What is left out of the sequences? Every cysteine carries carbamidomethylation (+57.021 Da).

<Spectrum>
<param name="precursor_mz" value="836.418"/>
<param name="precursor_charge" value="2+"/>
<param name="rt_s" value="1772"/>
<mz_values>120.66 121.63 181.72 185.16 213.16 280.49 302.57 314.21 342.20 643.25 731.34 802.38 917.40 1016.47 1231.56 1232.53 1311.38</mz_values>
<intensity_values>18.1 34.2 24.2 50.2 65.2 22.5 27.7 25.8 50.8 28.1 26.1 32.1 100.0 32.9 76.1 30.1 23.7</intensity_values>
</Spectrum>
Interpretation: LVEVSQVDANGQEQR
Assignment confidence: 0.99
Alternatives: none in contention
Mods: none
Calculated monoisotopic mass: 1670.8224 Da
Intensity explained: 65%
Backbone bonds with an ion: 7 of 14
Order not shown by the fragments: L1-V2, S5-Q6, N10-R15
Marked peaks: y6 731.34 | y7 802.38 | y8 917.40 | y9 1016.47 | y11 1231.56 | b2 213.16 | b3 342.20 | a2 185.16

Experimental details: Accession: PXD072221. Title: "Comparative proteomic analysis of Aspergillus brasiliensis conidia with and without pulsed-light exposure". Species: Aspergillus brasiliensis CBS 101740. Sample details: strain: CBS 101740; material: conidia; treatment: untreated control; dose: 0 J/cm2. Proteins were digested with trypsin. Spectrometer: Q Exactive HF.